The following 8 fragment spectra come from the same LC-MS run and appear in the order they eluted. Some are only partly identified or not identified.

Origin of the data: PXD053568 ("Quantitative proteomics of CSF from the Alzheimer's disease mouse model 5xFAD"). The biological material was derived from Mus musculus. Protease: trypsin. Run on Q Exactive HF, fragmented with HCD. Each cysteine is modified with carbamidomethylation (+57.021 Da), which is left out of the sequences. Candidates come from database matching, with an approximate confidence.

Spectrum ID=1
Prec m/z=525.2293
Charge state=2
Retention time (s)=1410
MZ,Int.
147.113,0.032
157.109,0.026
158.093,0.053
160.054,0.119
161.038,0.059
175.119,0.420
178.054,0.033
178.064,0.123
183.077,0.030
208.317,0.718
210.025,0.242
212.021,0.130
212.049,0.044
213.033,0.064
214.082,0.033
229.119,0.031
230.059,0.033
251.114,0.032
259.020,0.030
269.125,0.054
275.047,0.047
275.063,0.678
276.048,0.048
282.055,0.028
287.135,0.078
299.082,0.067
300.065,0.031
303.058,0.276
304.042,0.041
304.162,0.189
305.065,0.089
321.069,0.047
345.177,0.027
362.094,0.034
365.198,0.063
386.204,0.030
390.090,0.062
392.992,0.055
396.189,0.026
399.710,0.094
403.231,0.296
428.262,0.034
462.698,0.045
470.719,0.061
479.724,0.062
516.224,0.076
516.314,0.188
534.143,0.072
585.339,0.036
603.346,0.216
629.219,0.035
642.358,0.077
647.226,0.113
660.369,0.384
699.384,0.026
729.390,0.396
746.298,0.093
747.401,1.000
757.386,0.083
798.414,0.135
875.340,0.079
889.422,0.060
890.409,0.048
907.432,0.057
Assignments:
157.109  y1-H2O+
158.093  y1-NH3+
175.119  y1+
212.049  int. CS[Dehydrated]-H2O
214.082  int. S[Dehydrated]GS
229.119  int. VE
230.059  int. CS[Dehydrated]
287.135  y2-NH3+
303.058  b2-H2O+
304.162  y2+
321.069  b2+
362.094  a3+
365.198  y7++
386.204  y3-NH3+
390.090  b3+
403.231  y3+
516.224  prec-H2O++
516.314  y4+
534.143  b5+
585.339  y5-H2O+
603.346  y5+
629.219  b6-H2O+
642.358  y6-H2O+
647.226  b6+
660.369  y6+
729.390  y7+
746.298  b7+
875.340  b8+
889.422  y8+
Sequence: CCS[Dehydrated]GSLVER
Posterior probability: 90%
Next best: none
Explained intensity: 44% | Cleavages seen: 8 of 8 | Protein match: Albumin (Alb, P07724) | Order taken from the database: none

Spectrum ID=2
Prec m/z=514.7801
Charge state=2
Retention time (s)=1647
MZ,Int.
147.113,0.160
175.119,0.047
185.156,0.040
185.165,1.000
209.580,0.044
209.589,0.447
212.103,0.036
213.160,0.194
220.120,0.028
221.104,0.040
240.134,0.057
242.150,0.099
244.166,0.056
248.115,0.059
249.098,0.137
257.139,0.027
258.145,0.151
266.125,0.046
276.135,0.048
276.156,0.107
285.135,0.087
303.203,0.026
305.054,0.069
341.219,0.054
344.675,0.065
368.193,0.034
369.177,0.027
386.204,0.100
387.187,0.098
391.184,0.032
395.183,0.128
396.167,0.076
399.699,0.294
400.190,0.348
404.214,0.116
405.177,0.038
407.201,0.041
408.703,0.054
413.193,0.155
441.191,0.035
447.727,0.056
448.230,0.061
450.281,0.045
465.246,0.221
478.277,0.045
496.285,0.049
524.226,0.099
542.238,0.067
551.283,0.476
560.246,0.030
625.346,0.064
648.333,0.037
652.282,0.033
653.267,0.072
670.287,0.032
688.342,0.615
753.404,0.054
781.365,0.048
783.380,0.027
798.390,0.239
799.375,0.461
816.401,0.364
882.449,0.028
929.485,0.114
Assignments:
147.113  y1+
185.165  a2+
213.160  b2+
242.150  int. IQ
257.139  int. HF-CO
258.145  y2-H2O+
266.125  int. QH
276.135  int. FQ
276.156  y2+
285.135  int. HF
341.219  b3+
344.675  y5++
386.204  y3-H2O+
387.187  y3-NH3+
399.699  y6-H2O++
400.190  y6-NH3++
404.214  y3+
405.177  int. FQE
408.703  y6++
413.193  int. QHF
450.281  a4+
465.246  y7++
478.277  b4+
542.238  int. HFQE
551.283  y4+
625.346  b5+
688.342  y5+
753.404  b6+
798.390  y6-H2O+
799.375  y6-NH3+
816.401  y6+
882.449  b7+
929.485  y7+
Sequence: VIQHFQEK
Posterior probability: 99%
Next best: none
Explained intensity: 75% | Cleavages seen: 7 of 7 | Protein match: Amyloid-beta precursor protein (App, P12023) | Order taken from the database: none

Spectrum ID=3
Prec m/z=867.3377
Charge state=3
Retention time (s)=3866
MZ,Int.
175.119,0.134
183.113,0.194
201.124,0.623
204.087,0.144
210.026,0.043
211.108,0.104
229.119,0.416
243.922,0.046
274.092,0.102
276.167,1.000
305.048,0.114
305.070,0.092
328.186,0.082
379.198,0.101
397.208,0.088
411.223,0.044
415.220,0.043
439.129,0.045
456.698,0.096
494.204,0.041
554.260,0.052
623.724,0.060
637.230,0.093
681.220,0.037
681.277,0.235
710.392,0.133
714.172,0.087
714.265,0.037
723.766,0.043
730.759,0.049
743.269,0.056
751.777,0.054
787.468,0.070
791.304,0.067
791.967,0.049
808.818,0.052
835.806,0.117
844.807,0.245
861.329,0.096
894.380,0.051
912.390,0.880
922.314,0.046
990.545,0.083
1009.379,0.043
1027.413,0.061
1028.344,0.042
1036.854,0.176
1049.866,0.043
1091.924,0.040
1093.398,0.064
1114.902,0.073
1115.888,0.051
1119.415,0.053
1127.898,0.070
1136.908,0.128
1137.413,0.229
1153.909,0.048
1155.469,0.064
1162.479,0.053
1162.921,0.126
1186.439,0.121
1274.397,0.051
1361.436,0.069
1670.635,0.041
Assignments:
175.119  y1+
201.124  a2+
211.108  b2-H2O+
229.119  b2+
276.167  y2+
328.186  b3+
397.208  b4-H2O+
415.220  b4+
439.129  int. CYD
456.698  y7++
554.260  y4+
637.230  int. PTCYD
791.304  y20+++
861.329  prec-H2O+++
894.380  y7-H2O+
912.390  y7+
1027.413  y8+
1028.344  y17-NH3++
1036.854  y17++
1093.398  y18++
1127.898  y19-H2O++
1136.908  y19++
1137.413  y19++ M+1
1155.469  y10+
1186.439  y20++
Sequence: EVVSLTEECCAEGADPTCYDTR + a calcium ion in place of two protons (+37.947 Da) (site open)
Posterior probability: 40%
Next best: none

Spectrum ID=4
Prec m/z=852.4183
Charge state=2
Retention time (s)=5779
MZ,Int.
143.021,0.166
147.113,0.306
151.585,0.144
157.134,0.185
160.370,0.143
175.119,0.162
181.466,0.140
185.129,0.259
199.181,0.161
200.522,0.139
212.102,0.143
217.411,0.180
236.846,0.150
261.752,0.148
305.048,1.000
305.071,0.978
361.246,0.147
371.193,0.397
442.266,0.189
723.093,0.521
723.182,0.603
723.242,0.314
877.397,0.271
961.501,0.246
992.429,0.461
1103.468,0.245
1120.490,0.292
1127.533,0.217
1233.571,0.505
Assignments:
157.134  a2+
175.119  y1+
185.129  b2+
371.193  b4+
877.397  y8+
992.429  y9+
1103.468  y10-NH3+
1120.490  y10+
1233.571  y11+
Sequence: ALADVLQDIADDNSSR as its M+1 isotope
Posterior probability: 90%
Next best: none
Explained intensity: 32% | Cleavages seen: 7 of 15 | Protein match: Arylsulfatase G (Arsg, Q3TYD4) | Order taken from the database: A1-L2, A3-D4, I9-S15

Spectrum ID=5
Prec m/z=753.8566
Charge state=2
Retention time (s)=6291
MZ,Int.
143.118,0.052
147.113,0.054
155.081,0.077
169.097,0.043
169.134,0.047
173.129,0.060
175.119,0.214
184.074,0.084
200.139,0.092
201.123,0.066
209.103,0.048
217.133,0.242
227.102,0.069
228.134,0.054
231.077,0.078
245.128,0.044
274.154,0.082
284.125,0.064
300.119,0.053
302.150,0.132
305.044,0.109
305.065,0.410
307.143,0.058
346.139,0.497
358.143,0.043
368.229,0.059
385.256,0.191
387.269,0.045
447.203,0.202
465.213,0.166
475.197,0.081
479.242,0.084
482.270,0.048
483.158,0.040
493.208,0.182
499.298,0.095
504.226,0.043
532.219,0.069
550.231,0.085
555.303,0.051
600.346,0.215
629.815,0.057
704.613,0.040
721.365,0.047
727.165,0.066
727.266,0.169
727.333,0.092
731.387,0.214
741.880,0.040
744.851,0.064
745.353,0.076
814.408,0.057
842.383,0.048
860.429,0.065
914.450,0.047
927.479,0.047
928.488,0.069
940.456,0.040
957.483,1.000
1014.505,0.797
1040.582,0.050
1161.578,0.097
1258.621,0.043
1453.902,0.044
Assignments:
155.081  int. GP
175.119  y1+
217.133  int. PF-CO
227.102  int. PE
231.077  b2-H2O+
245.128  int. PF
284.125  int. GPE
302.150  int. GPF
346.139  b3+
358.143  int. PEM
368.229  y3-NH3+
385.256  y3+
465.213  a4+
475.197  b4-H2O+
479.242  y8++
482.270  y4-NH3+
493.208  b4+
499.298  y4+
532.219  b5-H2O+
550.231  b5+
600.346  y5+
629.815  y11++
731.387  y6+
744.851  prec-H2O++
745.353  prec-H2O++ M+1
860.429  y7+
940.456  y8-NH3+
957.483  y8+
1014.505  y9+
1161.578  y10+
1258.621  y11+
Sequence: [Formyl]-YGPFGPEMTNPLR
Posterior probability: 85%
Next best: none
Explained intensity: 67% | Cleavages seen: 10 of 12 | Protein match: Autotaxin (Enpp2, Q9R1E6) | Order taken from the database: Y1-G2, P11-L12

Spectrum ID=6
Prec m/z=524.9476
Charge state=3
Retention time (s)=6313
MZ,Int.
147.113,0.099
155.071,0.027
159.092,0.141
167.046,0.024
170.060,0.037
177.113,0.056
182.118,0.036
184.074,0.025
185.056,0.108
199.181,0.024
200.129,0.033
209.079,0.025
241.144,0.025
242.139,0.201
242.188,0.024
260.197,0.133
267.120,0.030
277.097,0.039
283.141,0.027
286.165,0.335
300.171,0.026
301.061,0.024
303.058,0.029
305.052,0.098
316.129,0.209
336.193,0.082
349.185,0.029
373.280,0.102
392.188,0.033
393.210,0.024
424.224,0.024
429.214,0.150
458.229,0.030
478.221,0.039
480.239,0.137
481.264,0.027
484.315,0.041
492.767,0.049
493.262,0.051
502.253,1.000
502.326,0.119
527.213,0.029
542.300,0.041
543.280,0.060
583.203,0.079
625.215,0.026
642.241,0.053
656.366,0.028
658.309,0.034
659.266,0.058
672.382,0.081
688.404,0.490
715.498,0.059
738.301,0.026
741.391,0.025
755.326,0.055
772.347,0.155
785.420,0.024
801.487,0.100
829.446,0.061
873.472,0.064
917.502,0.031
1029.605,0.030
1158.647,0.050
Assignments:
147.113  y1+
159.092  W immonium
242.188  y2-H2O+
260.197  y2+
336.193  y5-NH3++
373.280  y3+
429.214  int. IWE
484.315  y4-H2O+
502.326  y4+
527.213  b5-NH3+
542.300  int. LIWE
642.241  b6-NH3+
659.266  b6+
672.382  y11++
688.404  y5+
755.326  b7-NH3+
772.347  b7+
801.487  y6+
1029.605  y8+
1158.647  y9+
Sequence: NN[Deamidated]GKEDLIWEILK
Posterior probability: 95%
Next best: N[Deamidated]NGKEDLIWEILK [5%]
The doubt is over which residue is modified.
Explained intensity: 37% | Cleavages seen: 10 of 12 | Protein match: Serotransferrin (Tf, Q921I1) | Order taken from the database: N1-N2, G3-K4

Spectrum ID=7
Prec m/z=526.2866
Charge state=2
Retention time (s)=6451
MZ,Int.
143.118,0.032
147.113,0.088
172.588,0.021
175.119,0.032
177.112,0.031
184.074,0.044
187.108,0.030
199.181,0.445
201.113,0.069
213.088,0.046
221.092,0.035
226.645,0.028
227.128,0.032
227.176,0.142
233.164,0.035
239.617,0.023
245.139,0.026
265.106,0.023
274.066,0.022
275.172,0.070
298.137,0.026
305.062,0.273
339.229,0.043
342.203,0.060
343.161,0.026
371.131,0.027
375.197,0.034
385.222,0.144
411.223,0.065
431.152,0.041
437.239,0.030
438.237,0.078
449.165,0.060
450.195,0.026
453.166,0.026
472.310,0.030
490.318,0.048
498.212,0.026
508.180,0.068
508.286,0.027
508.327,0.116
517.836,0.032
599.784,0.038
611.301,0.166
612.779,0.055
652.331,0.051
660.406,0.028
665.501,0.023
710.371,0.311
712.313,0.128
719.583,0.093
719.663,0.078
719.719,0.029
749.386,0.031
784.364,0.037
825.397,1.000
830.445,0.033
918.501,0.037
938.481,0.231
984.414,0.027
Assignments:
175.119  y1+
199.181  a2+
227.176  b2+
342.203  b3+
498.212  y3+
611.301  y4+
710.371  y5+
825.397  y6+
938.481  y7+
Sequence: LIDVIERR with a potassium ion in place of a proton (+37.956 Da); the site is not settled
Posterior probability: 85%
Next best: none
Protein match: Golgi-associated kinase 1B (Gask1b, Q3UPI1)

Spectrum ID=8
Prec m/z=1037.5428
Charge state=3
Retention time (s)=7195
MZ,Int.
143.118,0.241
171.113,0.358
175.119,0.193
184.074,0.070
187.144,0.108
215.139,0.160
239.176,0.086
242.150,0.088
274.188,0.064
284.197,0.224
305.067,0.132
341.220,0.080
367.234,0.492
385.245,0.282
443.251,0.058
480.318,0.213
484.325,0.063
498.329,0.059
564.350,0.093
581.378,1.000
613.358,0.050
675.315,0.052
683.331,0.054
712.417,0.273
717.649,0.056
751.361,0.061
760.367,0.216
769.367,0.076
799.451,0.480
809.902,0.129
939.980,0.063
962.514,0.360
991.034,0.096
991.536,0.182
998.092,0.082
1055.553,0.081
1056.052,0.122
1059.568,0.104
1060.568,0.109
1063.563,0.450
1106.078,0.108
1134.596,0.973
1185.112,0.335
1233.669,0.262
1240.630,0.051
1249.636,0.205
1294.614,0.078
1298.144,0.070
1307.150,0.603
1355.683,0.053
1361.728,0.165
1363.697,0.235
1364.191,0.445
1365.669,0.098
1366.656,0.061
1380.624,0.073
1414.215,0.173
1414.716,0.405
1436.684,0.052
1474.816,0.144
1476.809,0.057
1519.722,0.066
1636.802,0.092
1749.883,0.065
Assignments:
143.118  a2+
171.113  b2+
175.119  y1+
187.144  int. LT-CO
215.139  int. LT
242.150  int. LQ
274.188  y2+
284.197  b3+
341.220  int. VLQ
367.234  b4-H2O+
385.245  b4+
443.251  int. LTID
480.318  b5-H2O+
484.325  y4+
498.329  b5+
564.350  y5-NH3+
581.378  y5+
613.358  b6+
712.417  y6+
799.451  y7+
962.514  y8+
1055.553  y20++
1056.052  y20++ M+1
1063.563  y9+
1106.078  y21++
1134.596  y10+
1185.112  y23++
1233.669  y11+
1240.630  y24-H2O++
1249.636  y24++
1294.614  b13+
1298.144  y25-H2O++
1307.150  y25++
1361.728  y12+
1363.697  y26++
1364.191  y26++ M+1
1414.215  y27++
1414.716  y27++ M+1
1436.684  b15+
1474.816  y13+
1519.722  b16-H2O+
1636.802  b17+
1749.883  b18+
Sequence: AVLTIDETGTEAAAATVLQVATYSMPPIVR with a sodium ion in place of a proton (+21.982 Da); the site is not settled
Posterior probability: 90%
Next best: none
Protein match: Alpha-1-antitrypsin 1-4 (Serpina1d, Q00897)